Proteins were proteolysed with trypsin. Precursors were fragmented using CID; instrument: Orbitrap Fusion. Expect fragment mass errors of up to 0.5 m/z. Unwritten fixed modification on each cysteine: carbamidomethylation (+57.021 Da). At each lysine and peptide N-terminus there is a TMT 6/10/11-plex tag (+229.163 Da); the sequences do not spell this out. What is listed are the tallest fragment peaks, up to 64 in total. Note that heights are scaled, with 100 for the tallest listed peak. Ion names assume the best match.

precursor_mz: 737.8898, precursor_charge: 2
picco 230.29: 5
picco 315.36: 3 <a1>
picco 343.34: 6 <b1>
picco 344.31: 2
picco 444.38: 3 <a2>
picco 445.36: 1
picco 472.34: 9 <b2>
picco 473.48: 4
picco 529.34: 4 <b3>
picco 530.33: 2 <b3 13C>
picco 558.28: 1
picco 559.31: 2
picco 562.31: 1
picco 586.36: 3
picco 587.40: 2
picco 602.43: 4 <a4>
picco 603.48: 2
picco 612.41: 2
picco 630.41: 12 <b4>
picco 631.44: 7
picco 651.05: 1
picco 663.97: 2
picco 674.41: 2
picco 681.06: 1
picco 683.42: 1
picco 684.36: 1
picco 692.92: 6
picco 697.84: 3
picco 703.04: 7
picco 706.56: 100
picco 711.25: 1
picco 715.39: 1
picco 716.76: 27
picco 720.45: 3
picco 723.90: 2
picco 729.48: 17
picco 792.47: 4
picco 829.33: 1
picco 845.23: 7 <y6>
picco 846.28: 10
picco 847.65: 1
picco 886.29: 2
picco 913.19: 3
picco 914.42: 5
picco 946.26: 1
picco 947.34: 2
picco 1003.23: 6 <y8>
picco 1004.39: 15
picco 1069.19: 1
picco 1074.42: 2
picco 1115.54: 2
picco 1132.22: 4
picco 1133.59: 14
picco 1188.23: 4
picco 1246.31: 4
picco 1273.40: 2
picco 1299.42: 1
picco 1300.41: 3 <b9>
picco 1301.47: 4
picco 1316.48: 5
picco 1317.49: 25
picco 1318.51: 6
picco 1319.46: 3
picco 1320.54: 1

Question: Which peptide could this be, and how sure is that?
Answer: LEGTPWCNLR (99%)

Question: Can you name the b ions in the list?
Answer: b1, b2, b3, b4 and b9.

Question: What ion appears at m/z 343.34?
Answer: Ion b1 is the peak at m/z 343.34: the first residue (L), charge 1+.

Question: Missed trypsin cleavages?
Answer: None were missed.

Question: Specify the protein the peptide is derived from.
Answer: Pancreatic secretory granule membrane major glycoprotein GP2 (GP2, P55259), residues 166 to 175.